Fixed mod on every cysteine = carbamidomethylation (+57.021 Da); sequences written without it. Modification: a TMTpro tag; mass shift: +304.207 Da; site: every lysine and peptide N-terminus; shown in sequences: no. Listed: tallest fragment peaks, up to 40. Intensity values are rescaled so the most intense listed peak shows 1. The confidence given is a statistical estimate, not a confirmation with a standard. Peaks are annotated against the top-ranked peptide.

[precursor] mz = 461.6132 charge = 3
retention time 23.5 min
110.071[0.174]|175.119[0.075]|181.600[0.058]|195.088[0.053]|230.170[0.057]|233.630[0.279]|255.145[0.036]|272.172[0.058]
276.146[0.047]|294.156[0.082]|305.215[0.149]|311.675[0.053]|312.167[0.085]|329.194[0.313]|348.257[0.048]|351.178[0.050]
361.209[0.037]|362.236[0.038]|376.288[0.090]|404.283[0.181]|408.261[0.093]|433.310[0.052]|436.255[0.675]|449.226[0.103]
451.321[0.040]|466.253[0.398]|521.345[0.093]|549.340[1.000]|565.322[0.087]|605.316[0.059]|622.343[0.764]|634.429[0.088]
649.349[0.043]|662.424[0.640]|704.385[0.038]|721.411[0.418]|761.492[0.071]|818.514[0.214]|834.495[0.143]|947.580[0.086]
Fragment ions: 175.12 -> y1 +R | 272.17 -> y2 +P | 329.19 -> y3 +G | 466.25 -> y4 +H | 233.63 -> y4++ | 565.32 -> y5 +V | 622.34 -> y6 +G | 311.68 -> y6++ | 721.41 -> y7 +V | 361.21 -> y7++ | 834.50 -> y8 +L | 947.58 -> y9 +L | 436.26 -> b1 +M | 549.34 -> b2 +L | 662.42 -> b3 +L | 761.49 -> b4 +V | 818.51 -> b5 +G | 255.15 -> y2-NH3 | 312.17 -> y3-NH3 | 449.23 -> y4-NH3 | 605.32 -> y6-NH3 | 704.39 -> y7-NH3 | 408.26 -> a1 | 521.35 -> a2 | 634.43 -> a3 | 195.09 -> HG internal | 294.16 -> GVH internal | 351.18 -> GVHG internal | 110.07 -> immonium H | 305.22 -> tag ion
Suggested sequence: MLLVGVHGPR
Probability: 99%
Mods: only the fixed ones
Formula: C56[13C]7H108N16[15N]2O14S
Theoretical neutral mass: 1381.8189 Da
Cleavages seen: 9 of 9
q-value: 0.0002
Protein: Filamin-A (Flna, Q8BTM8)
Location: 2589-2598
Species: Mus musculus
Measured neutral mass: 1381.818 Da
Peptide ends: one end was not made by the enzyme
Residues the ladder does not order: none

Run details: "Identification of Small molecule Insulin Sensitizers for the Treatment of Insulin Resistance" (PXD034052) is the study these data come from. The sample was taken from Mus musculus. Protein cleavage by trypsin. Spectra were recorded on Orbitrap Eclipse using HCD fragmentation.